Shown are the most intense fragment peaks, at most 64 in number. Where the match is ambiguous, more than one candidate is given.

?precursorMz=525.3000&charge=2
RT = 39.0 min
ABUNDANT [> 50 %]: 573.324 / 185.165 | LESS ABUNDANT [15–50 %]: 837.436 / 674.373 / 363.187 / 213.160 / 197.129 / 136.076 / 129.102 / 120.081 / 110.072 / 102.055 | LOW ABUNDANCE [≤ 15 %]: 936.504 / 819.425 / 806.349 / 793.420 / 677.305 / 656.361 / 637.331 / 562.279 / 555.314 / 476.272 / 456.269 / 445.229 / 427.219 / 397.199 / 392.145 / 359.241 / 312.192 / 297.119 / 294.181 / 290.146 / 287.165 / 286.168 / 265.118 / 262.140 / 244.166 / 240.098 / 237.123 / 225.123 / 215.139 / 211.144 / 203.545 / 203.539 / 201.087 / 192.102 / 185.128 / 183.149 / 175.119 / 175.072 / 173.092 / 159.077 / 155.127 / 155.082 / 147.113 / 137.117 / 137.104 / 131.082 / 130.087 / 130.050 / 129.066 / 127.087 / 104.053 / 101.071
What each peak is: a2 185.165, y5 573.324, y7 837.436, imm(Y) 136.076, b2 213.160, y3 363.187, y6 674.373, y1-H2O 129.102, internal LT-H2O 197.129, internal PLTD 427.219, y1 147.113, y7-H2O 819.425, y5-H2O 555.314, internal LT 215.139, internal TPL 312.192, internal YT-CO 237.123, internal PL 211.144, y1-NH3 130.087, internal YT 265.118, y8 936.504, internal PL-CO 183.149, y2 262.140, y5²⁺ 287.165, internal TPL-H2O 294.181, y4 476.272, y6-H2O 656.361
Putative IDs:
1. LVYTPLTDK - 99%
Theoretical neutral mass: 1048.5805 Da
Mass error: +4.7 ppm
Bond coverage: 8 of 8
Neutral mass: 1048.585 Da

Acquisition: The analysed material came from Homo sapiens. Sample conditions: strain: HEK293; material: cells; method: SILAC labelling; fraction: 06. Peptides were produced with trypsin as the protease. Peptides were fragmented with HCD.